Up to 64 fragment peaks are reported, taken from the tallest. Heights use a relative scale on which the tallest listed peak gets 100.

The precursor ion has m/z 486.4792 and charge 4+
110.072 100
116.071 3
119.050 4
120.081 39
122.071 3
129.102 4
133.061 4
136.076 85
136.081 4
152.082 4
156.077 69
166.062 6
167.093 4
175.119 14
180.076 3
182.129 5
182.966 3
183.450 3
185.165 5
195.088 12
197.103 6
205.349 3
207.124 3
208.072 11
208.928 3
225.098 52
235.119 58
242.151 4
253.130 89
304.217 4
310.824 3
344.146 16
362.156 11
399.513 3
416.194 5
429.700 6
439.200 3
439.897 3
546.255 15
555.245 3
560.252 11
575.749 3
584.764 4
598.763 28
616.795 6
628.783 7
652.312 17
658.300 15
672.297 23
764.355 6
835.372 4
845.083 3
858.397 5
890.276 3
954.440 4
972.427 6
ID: SHHGEHERPEFIAYPH (confidence 90%)
Modifications: none
Elemental formula: C87H119N27O25
Precursor mass error: +0.3 ppm
Explained intensity: 74%
Cleavages seen: 7 of 15
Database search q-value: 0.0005
Protein's organism: Homo sapiens
Neutral mass: 1941.888 Da
Order not shown by the fragments: S1-H2, G4-E10, I12-A13
Explained peaks: 110.072 imm(H), 253.130 y2, 136.076 imm(Y), 156.077 y1, 235.119 y2-H2O, 225.098 b2, 120.081 imm(F), 598.763 b10^2, 672.297 b11^2, 344.146 b3-H2O, 195.088 int. HG, 362.156 b3, 197.103 a2, 764.355 b13^2, 416.194 y3, 167.093 int. HG-CO, 399.513 b10^3

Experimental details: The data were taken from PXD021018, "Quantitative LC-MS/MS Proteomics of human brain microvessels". The sample originates from Homo sapiens. Sample details: material: brain microvessels; extract: tryptic peptides (FASP). The proteins underwent trypsin digestion. Peptides were fragmented with HCD and the spectra were recorded on Q Exactive HF.